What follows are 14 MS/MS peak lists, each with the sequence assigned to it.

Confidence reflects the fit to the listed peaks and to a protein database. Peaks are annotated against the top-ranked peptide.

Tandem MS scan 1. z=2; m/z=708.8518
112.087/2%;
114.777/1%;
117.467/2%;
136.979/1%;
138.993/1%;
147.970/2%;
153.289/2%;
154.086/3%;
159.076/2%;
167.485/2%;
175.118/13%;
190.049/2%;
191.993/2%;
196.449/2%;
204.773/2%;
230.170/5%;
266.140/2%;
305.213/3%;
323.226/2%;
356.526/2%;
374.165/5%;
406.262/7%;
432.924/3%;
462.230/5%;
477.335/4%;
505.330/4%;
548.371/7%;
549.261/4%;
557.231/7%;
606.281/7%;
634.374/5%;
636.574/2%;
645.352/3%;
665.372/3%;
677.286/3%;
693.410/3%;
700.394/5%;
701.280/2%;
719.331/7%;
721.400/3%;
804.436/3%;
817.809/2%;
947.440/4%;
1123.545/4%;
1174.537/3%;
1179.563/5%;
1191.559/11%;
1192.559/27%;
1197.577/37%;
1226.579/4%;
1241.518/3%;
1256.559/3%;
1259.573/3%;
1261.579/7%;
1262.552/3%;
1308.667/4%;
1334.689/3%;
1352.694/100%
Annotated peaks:
ion	m/z
y1	175.118
y4	462.230
y5	549.261
b1	406.262
b2	505.330
b3	634.374
b4	721.400
y3-17	374.165
y7-64	719.331
y9-64	947.440
b5-64	804.436
a2	477.335
a4	693.410
immonium R-17	112.087
whole tag	305.213
Ranked matches:
* (tmtpro)-TVESM(ox)SASER (confidence 0.90)
Precursor mass error: +0.2 ppm
From protein: DENN domain-containing protein 3 (Dennd3, A2RT67)
Species: Mus musculus
Neutral mass: 1415.689 Da

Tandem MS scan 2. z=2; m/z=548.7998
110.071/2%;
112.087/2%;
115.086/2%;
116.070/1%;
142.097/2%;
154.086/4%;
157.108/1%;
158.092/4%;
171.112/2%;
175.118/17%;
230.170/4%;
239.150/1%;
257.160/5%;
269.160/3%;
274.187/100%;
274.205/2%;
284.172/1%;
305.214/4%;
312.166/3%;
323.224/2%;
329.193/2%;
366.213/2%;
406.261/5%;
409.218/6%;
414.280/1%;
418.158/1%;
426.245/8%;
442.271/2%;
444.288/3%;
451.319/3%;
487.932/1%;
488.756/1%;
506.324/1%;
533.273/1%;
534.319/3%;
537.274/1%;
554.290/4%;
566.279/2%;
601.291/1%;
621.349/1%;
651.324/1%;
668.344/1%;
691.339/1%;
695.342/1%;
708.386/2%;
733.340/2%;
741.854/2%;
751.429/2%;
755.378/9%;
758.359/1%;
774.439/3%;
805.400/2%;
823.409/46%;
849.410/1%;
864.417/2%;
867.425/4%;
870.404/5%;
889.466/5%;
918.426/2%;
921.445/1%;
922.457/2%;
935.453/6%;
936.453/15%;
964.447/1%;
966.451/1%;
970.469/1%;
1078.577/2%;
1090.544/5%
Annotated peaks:
ion	m/z
y1	175.118
y2	274.187
y6	691.339
b1	406.261
b2	534.319
b3	621.349
b4	708.386
b5	823.409
y1-18	157.108
y1-17	158.092
y2-17	257.160
b5-18	805.400
a2	506.324
internal-QSSD	418.158
immonium R-17	112.087
whole tag	305.214
Ranked matches:
* (tmtpro)-TQSSDVR (confidence 0.98)
Precursor mass error: +0.5 ppm
From protein: Plasma kallikrein (Klkb1, P26262)
Species: Mus musculus
Neutral mass: 1095.585 Da

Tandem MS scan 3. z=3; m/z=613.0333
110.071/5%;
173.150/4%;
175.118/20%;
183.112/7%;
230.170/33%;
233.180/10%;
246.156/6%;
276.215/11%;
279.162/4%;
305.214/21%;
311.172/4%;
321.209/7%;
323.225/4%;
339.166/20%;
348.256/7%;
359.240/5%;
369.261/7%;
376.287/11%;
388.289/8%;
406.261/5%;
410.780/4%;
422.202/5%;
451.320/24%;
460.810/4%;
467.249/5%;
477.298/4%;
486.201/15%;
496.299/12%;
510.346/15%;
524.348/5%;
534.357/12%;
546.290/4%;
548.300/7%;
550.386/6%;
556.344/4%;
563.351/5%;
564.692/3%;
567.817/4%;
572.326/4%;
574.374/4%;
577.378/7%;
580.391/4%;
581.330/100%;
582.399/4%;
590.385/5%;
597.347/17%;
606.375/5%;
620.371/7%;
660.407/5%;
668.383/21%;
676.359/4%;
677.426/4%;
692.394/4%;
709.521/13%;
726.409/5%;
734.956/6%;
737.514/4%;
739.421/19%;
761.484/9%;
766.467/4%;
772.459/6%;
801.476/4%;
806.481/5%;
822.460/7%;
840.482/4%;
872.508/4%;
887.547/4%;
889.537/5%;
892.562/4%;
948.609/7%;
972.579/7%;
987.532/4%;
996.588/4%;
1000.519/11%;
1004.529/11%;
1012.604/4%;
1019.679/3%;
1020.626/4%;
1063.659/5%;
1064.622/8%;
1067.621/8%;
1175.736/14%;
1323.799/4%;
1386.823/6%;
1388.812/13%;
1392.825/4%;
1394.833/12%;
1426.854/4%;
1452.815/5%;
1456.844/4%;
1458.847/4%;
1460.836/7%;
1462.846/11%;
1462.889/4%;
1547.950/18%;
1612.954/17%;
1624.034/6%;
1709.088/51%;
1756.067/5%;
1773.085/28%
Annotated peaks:
ion	m/z
y1	451.320
y3	726.409
b1	737.514
b1^2	369.261
b3	1012.604
b4^2	556.344
b5^2	620.371
y2-64	534.357
y2-17	581.330
y4-64	761.484
y5-64	889.537
b3-64	948.609
b5-64	1175.736
a1	709.521
whole tag	305.214
Ranked matches:
* (tmtpro)-K(tmtpro)M(ox)QVQM(ox)K(tmtpro) (confidence 0.95)
Precursor mass error: -0.1 ppm
From protein: Myosin-14 (Myh14, Q6URW6)
Species: Mus musculus
Neutral mass: 1836.078 Da

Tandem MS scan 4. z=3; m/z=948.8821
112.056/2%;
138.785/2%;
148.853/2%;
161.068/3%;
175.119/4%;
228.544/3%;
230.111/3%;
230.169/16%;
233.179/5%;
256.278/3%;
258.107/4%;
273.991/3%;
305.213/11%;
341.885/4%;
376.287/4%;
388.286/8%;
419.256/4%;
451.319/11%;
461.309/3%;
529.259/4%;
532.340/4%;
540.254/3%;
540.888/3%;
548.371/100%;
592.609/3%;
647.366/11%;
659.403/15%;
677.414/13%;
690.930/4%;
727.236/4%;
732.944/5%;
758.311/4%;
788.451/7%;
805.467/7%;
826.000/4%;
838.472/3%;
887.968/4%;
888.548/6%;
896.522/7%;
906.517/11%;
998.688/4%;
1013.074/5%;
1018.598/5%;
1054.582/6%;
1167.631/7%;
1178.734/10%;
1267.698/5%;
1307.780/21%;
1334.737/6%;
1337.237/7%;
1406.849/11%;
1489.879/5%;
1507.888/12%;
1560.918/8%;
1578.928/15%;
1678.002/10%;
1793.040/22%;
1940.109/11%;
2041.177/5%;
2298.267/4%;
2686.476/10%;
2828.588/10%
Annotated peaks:
ion	m/z
y1	451.319
y2	548.371
y3	677.414
y4	805.467
y5	906.517
y7	1167.631
b1	419.256
b2	532.340
b3	647.366
b5	1178.734
b6	1307.780
b7	1406.849
b8	1507.888
b9	1578.928
b10	1678.002
b11^2	896.522
y3-18	659.403
y4-17	788.451
b8-18	1489.879
b9-18	1560.918
internal-TQ	230.111
internal-QE	258.107
whole tag	305.213
Ranked matches:
* (tmtpro)-NIDK(tmtpro)VEVTAVNFTQEPK(tmtpro) (confidence 0.99)
Precursor mass error: +1.1 ppm
From protein: Titin (Ttn, A2ASS6)
Species: Mus musculus
Neutral mass: 2843.624 Da

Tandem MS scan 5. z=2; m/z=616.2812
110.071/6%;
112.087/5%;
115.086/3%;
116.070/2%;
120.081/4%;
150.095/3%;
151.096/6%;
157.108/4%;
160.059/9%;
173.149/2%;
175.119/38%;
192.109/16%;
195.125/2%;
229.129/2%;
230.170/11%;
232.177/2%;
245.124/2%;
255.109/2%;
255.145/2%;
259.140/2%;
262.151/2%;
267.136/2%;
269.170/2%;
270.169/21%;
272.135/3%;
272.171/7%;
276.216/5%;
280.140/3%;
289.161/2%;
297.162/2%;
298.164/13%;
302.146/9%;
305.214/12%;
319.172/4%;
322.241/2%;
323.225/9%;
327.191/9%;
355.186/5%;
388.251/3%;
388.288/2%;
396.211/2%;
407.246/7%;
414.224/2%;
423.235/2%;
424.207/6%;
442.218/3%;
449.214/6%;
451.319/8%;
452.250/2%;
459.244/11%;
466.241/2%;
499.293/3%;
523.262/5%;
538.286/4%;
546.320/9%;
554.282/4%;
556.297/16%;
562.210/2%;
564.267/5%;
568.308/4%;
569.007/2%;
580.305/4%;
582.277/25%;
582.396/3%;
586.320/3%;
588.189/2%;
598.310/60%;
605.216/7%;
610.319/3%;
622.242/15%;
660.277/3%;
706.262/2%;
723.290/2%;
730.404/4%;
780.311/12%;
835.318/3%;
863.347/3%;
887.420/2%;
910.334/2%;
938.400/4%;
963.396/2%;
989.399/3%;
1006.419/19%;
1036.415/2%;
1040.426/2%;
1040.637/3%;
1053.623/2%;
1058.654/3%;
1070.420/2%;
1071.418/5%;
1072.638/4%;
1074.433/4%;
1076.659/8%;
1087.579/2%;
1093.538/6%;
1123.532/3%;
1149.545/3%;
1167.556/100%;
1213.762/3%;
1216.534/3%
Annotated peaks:
ion	m/z
y1	175.119
y2	289.161
y5	622.242
y6	723.290
y7	780.311
b1	452.250
b3	610.319
y1-18	157.108
y2-17	272.135
y5-17	605.216
y6-17	706.262
b3-64	546.320
b5-64	730.404
immonium R-17	112.087
whole tag	305.214
Ranked matches:
* [+304.2071]-M[+15.9949]GTPSC[+45.9877]NR (confidence 0.90)
From protein: DnaJ homolog subfamily B member 12 (Dnajb12, Q9QYI4)
Species: Mus musculus
Neutral mass: 1230.548 Da

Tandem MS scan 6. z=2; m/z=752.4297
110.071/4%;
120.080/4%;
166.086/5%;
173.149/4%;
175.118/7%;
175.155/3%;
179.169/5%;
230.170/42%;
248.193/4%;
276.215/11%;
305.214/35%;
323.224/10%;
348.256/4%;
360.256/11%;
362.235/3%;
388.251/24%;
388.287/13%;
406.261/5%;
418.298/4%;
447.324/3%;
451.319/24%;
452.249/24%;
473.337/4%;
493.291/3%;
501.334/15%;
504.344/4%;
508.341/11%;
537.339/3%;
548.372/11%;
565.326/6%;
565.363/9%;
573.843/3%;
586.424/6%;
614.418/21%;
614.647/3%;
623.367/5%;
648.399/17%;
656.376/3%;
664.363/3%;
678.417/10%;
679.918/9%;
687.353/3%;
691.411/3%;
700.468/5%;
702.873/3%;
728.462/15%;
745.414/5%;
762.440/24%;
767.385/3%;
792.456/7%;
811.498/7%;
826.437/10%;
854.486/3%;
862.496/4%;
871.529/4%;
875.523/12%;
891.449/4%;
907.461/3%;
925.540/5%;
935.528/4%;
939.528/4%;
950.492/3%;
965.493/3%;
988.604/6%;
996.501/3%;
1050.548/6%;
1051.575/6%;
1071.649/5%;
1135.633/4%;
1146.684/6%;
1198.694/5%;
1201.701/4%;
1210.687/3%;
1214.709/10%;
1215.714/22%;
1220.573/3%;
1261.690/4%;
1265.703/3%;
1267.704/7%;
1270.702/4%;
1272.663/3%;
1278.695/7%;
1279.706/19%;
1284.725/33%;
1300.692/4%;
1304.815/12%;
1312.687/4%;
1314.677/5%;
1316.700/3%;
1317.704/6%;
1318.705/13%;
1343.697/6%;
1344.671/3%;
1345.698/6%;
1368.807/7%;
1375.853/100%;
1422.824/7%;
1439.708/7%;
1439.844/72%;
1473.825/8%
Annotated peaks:
ion	m/z
y1	451.319
y2	565.363
y4	826.437
y5	939.528
b1	452.249
b2	565.326
b3	678.417
b4	792.456
y3-64	648.399
y4-64	762.440
y5-64	875.523
y6-64	988.604
b2-64	501.334
b3-64	614.418
b4-64	728.462
a2	537.339
whole tag	305.214
Ranked matches:
* (tmtpro)-M(ox)LINM(ox)NK(tmtpro) (confidence 0.90)
Precursor mass error: +0.2 ppm
From protein: Laminin subunit alpha-3 (Lama3, Q61789)
Species: Mus musculus
Neutral mass: 1502.845 Da

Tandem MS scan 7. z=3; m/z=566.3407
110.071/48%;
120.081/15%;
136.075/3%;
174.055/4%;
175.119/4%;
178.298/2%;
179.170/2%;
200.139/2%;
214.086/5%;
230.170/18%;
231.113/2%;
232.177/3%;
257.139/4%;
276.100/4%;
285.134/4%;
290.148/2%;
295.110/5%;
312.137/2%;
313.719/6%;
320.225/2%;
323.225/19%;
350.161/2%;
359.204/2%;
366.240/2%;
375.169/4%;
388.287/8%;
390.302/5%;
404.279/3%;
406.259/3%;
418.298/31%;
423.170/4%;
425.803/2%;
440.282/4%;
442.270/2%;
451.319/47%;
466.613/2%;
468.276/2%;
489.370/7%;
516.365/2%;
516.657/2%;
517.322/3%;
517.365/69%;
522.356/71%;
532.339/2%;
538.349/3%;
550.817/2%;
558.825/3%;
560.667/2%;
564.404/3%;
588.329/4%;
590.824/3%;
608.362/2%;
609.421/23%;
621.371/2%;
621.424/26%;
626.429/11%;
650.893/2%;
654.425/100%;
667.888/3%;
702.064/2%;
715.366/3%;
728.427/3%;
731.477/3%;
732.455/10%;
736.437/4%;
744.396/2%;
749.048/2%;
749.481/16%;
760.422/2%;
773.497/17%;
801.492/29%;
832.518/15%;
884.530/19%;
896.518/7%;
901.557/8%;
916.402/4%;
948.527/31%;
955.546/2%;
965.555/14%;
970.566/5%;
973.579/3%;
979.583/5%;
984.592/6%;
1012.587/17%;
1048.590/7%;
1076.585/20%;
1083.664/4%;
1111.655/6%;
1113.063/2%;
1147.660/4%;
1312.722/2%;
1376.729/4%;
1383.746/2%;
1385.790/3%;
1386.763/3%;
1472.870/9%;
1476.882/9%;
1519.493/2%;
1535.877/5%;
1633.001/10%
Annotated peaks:
ion	m/z
y1	451.319
y2	522.356
y3	621.424
y4	749.481
y5	896.518
y7^2	590.824
b1	418.298
b2	517.365
b3	654.425
b4	801.492
b5	948.527
b6	1076.585
b7^2	588.329
y4-17	732.455
y5-64	832.518
y6-64	979.583
y7-64^2	558.825
b5-64	884.530
b6-64	1012.587
b7-64	1111.655
a1	390.302
a2	489.370
a3	626.429
a4	773.497
a6	1048.590
precursor-17^3	560.667
internal-HF-28	257.139
internal-M(ox)Q	276.100
internal-HF	285.134
internal-FM(ox)	295.110
internal-M(ox)QV	375.169
internal-FM(ox)Q	423.170
immonium H	110.071
immonium F	120.081
Ranked matches:
* (tmtpro)-LVHFM(ox)QVAK(tmtpro) (confidence 0.99)
Precursor mass error: +0.7 ppm
From protein: Nebulin (Neb, A0A571BF58)
Species: Mus musculus
Neutral mass: 1696.000 Da

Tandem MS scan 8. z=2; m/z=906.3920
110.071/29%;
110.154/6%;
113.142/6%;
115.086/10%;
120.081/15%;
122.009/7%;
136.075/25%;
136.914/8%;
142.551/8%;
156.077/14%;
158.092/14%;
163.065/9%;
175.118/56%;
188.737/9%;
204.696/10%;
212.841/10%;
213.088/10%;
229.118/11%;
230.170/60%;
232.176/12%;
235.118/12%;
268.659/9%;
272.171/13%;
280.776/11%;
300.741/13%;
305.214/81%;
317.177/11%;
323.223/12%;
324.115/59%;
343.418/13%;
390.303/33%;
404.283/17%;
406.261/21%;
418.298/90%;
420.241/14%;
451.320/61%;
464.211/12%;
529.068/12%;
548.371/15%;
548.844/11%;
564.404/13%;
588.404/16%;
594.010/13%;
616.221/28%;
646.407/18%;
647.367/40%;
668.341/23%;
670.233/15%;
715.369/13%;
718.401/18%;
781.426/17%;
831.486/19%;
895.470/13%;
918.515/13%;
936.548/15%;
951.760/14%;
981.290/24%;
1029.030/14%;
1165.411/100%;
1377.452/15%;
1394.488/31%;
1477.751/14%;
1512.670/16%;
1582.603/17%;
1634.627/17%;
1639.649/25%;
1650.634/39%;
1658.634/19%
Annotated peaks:
ion	m/z
y1	175.118
y2	324.115
y4	616.221
y7	981.290
y9	1165.411
y11	1394.488
b1	418.298
b3	647.367
b4	718.401
b5	831.486
b6	918.515
y1-17	158.092
y11-17	1377.452
a1	390.303
immonium Y	136.075
whole tag	305.214
Ranked matches:
* [+304.2071]-INDALSC[+45.9877]EYEC[+45.9877]R (confidence 0.90)
From protein: Protein FAM98B (Fam98b, Q80VD1)
Species: Mus musculus
Neutral mass: 1810.769 Da

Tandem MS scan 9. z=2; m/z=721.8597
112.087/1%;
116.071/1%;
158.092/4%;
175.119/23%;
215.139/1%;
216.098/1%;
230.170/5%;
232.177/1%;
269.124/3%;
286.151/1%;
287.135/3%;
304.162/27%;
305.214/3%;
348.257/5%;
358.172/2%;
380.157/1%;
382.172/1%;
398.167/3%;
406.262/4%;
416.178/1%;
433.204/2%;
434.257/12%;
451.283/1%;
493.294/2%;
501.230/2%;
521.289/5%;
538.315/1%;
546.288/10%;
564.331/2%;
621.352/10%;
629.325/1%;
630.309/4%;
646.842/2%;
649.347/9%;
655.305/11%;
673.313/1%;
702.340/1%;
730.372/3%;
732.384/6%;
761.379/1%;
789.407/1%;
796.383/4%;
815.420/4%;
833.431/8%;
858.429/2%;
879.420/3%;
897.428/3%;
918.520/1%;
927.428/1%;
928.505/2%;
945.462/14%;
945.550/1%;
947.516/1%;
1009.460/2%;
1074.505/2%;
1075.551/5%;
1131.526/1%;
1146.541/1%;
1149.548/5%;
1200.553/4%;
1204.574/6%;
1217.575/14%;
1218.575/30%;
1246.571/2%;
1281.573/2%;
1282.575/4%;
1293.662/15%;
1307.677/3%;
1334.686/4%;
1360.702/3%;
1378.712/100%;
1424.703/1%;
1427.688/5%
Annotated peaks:
ion	m/z
y1	175.119
y2	304.162
y3	433.204
y4	546.288
y8	1009.460
b1	434.257
b2	521.289
b3	649.347
b4	796.383
b5	897.428
y1-17	158.092
y2-18	286.151
y2-17	287.135
y3-17	416.178
y5-18	629.325
y5-17	630.309
y6-64	730.372
y7-64	858.429
y8-64	945.462
b4-64	732.384
b5-64	833.431
b5-18	879.420
a1	406.262
a2	493.294
a3	621.352
immonium R-17	112.087
whole tag	305.214
Ranked matches:
* (tmtpro)-ESQM(ox)TIEER (confidence 0.99)
Precursor mass error: +0.3 ppm
From protein: Supervillin (Svil, Q8K4L3)
Species: Mus musculus
Neutral mass: 1441.705 Da

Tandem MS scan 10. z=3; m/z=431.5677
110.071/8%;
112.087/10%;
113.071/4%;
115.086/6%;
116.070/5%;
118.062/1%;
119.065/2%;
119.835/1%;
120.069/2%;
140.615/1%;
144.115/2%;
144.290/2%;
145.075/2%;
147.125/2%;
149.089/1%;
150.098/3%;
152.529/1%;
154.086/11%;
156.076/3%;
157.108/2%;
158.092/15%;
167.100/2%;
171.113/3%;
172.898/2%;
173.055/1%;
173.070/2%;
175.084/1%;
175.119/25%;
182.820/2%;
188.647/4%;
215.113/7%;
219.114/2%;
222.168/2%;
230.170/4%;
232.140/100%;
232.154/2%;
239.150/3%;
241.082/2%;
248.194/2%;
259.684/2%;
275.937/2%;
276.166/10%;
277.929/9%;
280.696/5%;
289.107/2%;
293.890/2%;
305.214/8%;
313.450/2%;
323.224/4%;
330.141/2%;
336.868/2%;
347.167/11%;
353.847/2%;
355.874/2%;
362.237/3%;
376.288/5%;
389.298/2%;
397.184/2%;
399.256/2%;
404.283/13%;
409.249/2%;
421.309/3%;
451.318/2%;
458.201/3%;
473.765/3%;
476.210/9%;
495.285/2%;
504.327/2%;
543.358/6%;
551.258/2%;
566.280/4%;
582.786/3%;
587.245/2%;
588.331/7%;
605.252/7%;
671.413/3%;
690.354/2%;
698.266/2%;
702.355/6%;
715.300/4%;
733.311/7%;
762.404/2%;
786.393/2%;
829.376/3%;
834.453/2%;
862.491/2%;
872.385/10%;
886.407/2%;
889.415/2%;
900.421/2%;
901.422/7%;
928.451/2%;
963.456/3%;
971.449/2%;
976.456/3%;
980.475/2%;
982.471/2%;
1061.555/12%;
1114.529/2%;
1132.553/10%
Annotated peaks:
ion	m/z
y1	175.119
y2	232.140
y3	347.167
y4	476.210
y5	605.252
y6	733.311
y7	889.415
b1	404.283
b2^2	280.696
b4^2	409.249
b5^2	473.765
b6	1061.555
y1-18	157.108
y1-17	158.092
y2-17	215.113
y3-17	330.141
y4-18	458.201
y5-18	587.245
y6-18	715.300
y7-17	872.385
b2-17	543.358
b3-17	671.413
a1	376.288
internal-DG	173.055
immonium R-17	112.087
whole tag	305.214
Ranked matches:
* (tmtpro)-VRQEEDGR (confidence 0.99)
Precursor mass error: +0.6 ppm
From protein: Afadin (Afdn, Q9QZQ1)
Species: Mus musculus
Neutral mass: 1291.681 Da

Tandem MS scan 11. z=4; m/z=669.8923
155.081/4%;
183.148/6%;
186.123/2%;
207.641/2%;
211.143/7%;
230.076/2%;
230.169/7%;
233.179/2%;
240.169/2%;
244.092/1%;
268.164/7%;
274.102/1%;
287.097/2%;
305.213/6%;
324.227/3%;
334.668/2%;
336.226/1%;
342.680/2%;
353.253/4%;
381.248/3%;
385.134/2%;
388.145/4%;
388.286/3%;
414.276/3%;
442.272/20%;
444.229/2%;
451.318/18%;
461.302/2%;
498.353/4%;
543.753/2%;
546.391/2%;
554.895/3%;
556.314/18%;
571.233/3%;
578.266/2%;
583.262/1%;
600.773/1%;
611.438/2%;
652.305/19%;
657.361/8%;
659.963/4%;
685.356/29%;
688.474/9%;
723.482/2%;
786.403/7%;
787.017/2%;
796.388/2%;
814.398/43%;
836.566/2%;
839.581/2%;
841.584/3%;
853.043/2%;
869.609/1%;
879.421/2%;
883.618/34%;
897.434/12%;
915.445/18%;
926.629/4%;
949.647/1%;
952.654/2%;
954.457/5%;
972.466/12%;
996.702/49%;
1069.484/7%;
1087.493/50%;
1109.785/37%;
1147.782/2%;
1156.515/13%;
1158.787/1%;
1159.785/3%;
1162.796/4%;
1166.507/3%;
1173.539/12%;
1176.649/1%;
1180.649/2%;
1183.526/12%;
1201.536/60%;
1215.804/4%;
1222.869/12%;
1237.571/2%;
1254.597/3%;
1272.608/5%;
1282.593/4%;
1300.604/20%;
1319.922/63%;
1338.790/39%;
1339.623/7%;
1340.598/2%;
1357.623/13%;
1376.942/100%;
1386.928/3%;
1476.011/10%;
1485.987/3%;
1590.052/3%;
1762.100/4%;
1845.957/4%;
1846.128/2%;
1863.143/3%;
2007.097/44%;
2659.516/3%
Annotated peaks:
ion	m/z
y1	451.318
y2	883.618
y3	996.702
y4	1109.785
y5	1222.869
y6	1319.922
y7	1376.942
y8	1476.011
y9	1590.052
y10^2	853.043
y11	1762.100
y12	1863.143
b1	442.272
b2	556.314
b3	685.356
b4	814.398
b5	915.445
b6	972.466
b7	1087.493
b8	1201.536
b9	1300.604
b10	1357.623
y9-17^2	787.017
y12-17	1846.128
b3-17^2	334.668
b4-18	796.388
b5-18	897.434
b6-18	954.457
b7-18	1069.484
b8-18	1183.526
b9-18	1282.593
b10-18	1339.623
b10-17	1340.598
a1	414.276
a3	657.361
a4	786.403
a8	1173.539
a9	1272.608
internal-GP	155.081
internal-PL-28	183.148
internal-PL	211.143
internal-DN	230.076
internal-NE	244.092
internal-GPL	268.164
internal-TGD	274.102
internal-GDN	287.097
internal-PLI	324.227
internal-GPLI	381.248
internal-TGDN	388.145
internal-IK(tmtpro)	546.391
internal-PLIIK(tmtpro)	869.609
whole tag	305.213
Ranked matches:
* (tmtpro)-HNEETGDNVGPLIIK(tmtpro)K(tmtpro) (confidence 0.99)
Precursor mass error: -1.0 ppm
From protein: CDGSH iron-sulfur domain-containing protein 1 (Cisd1, Q91WS0)
Species: Mus musculus
Neutral mass: 2675.540 Da

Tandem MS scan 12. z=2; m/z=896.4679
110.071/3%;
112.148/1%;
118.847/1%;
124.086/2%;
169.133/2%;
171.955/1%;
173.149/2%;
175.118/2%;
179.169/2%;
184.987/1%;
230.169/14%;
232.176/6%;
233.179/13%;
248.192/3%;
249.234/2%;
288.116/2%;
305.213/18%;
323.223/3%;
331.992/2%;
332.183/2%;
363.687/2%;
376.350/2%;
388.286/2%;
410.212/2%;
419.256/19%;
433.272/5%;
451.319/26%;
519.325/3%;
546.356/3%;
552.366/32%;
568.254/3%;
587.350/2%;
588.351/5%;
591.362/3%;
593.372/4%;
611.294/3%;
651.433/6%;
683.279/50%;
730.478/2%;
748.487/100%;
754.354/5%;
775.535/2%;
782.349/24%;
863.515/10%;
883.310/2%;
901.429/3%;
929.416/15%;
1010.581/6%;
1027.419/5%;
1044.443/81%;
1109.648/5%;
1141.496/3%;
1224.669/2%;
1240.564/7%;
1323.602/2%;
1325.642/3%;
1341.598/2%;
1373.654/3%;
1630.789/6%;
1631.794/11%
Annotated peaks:
ion	m/z
y1	451.319
y2	552.366
y3	651.433
y4	748.487
y5	863.515
y6	1010.581
y7	1109.648
y8	1224.669
b1	419.256
b2	568.254
b3	683.279
b4	782.349
b5	929.416
b6	1044.443
b7	1141.496
b8	1240.564
y4-18	730.478
b6-17	1027.419
b9-18	1323.602
a4	754.354
whole tag	305.213
Ranked matches:
* [+304.2071]-NC[+45.9877]DVFDPVTK[+304.2071] (confidence 0.90)
From protein: Influenza virus NS1A-binding protein homolog (Ivns1abp, Q920Q8)
Species: Mus musculus
Neutral mass: 1790.921 Da

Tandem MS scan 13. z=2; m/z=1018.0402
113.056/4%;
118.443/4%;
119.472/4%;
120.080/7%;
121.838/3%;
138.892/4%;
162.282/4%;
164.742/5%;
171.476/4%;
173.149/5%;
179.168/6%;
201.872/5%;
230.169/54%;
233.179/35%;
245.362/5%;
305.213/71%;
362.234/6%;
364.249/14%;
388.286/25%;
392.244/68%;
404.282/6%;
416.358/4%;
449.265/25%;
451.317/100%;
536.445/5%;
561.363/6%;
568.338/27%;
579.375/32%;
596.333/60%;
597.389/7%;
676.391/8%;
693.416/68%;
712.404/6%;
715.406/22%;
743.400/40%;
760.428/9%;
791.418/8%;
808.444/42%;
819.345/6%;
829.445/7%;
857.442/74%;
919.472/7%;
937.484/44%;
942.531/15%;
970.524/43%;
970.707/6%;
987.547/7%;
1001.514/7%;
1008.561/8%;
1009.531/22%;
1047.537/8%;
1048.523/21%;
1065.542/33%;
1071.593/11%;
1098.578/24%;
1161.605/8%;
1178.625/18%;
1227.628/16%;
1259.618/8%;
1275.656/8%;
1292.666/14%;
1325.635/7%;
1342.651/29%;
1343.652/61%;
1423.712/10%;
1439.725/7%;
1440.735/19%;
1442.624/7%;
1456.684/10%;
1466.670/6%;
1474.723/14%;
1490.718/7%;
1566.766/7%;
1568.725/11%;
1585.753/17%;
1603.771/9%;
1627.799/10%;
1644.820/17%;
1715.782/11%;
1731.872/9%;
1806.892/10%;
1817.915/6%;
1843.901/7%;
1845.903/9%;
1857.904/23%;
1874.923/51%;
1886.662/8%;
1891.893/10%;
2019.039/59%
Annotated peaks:
ion	m/z
y1	451.317
y2	579.375
y3	693.416
y4	808.444
y5	937.484
y6	1065.542
y7	1178.625
y8	1292.666
y9	1439.725
b1	392.244
b2	449.265
b3	596.333
b4	743.400
b5	857.442
b6	970.524
b7	1098.578
b8	1227.628
b9	1342.651
b10	1456.684
y2-18	561.363
y3-17	676.391
y4-17	791.418
y5-18	919.472
y6-18	1047.537
y6-17	1048.523
y7-17	1161.605
b9-17	1325.635
a1	364.249
a3	568.338
a4	715.406
a5	829.445
a6	942.531
immonium F	120.080
whole tag	305.213
Ranked matches:
* (tmtpro)-SGFFNLQEDNQK(tmtpro) (confidence 0.99)
Precursor mass error: -0.4 ppm
From protein: Laminin subunit alpha-2 (Lama2, Q60675)
Species: Mus musculus
Neutral mass: 2034.066 Da

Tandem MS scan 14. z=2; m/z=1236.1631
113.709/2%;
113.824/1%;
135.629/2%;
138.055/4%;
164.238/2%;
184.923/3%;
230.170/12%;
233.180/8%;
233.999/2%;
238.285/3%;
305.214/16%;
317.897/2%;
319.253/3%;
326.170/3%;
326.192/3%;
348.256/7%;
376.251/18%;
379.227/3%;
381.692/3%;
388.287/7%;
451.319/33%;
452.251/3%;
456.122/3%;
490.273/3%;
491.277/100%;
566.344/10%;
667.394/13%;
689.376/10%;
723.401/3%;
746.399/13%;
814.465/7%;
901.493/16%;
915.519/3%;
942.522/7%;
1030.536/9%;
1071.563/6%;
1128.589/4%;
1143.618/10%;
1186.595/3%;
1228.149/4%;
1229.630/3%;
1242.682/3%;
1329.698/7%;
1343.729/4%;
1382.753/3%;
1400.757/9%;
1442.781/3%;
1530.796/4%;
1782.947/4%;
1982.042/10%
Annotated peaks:
ion	m/z
y1	451.319
y2	566.344
y3	667.394
y4	814.465
y5	901.493
y6	1030.536
y7	1143.618
y8	1242.682
y9	1343.729
y10	1400.757
y14	1782.947
b1	376.251
b2	491.277
b4	689.376
b5	746.399
b7	942.522
b8	1071.563
b9	1128.589
b10	1229.630
y10-18	1382.753
a1	348.256
internal-PVE	326.170
internal-PTGPV	452.251
whole tag	305.214
Ranked matches:
* (tmtpro)-ADPTGPVEGTVIESFTDK(tmtpro) (confidence 0.99)
Precursor mass error: +1.1 ppm
From protein: Translation initiation factor IF-2, mitochondrial (Mtif2, Q91YJ5)
Species: Mus musculus
Neutral mass: 2470.312 Da

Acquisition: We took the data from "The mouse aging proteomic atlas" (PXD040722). Sample source (organism): Mus musculus. The digest was prepared with trypsin. The measurements were made on Orbitrap Fusion Lumos.